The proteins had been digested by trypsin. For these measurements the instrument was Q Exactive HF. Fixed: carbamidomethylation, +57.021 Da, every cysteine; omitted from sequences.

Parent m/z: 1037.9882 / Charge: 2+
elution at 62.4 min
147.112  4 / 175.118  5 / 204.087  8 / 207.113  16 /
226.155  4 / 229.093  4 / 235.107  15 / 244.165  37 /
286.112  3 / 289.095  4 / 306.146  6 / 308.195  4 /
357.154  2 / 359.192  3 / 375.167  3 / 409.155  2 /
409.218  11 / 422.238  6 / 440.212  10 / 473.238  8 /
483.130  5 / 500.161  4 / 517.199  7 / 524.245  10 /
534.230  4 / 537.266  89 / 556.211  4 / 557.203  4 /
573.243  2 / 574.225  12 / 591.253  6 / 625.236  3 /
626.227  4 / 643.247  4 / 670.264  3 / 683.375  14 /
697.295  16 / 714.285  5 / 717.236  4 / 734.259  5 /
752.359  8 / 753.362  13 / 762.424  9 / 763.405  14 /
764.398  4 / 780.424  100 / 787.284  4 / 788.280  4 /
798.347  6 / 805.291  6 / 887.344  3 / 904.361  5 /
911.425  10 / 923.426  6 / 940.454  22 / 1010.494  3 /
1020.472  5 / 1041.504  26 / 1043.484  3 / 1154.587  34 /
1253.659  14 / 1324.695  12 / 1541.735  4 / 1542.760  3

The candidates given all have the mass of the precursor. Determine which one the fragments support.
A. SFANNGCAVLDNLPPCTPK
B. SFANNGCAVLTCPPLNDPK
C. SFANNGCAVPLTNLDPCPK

B
Matched b and y fragment ions: 11 for A, 16 for B and 10 for C.

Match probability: 0.99
Matched peaks: {"147.112": "y1", "207.113": "a2", "226.155": "y2-H2O", "229.093": "int NN", "235.107": "b2", "244.165": "y2", "286.112": "int NNG", "289.095": "int GCA", "306.146": "b3", "308.195": "int PPL", "357.154": "int ANNG", "359.192": "y3", "375.167": "int LTC", "422.238": "int PPLN", "440.212": "int PLND", "473.238": "y4", "517.199": "b5-NH3", "534.230": "b5", "537.266": "int PPLND", "573.243": "b6-H2O", "574.225": "b6-NH3", "591.253": "b6", "683.375": "y6", "734.259": "b7-NH3", "763.405": "y7-NH3", "780.424": "y7", "805.291": "b8-NH3", "904.361": "b9-NH3", "923.426": "y8-NH3", "940.454": "y8", "1041.504": "y9", "1154.587": "y10", "1253.659": "y11", "1324.695": "y12", "1541.735": "y14"}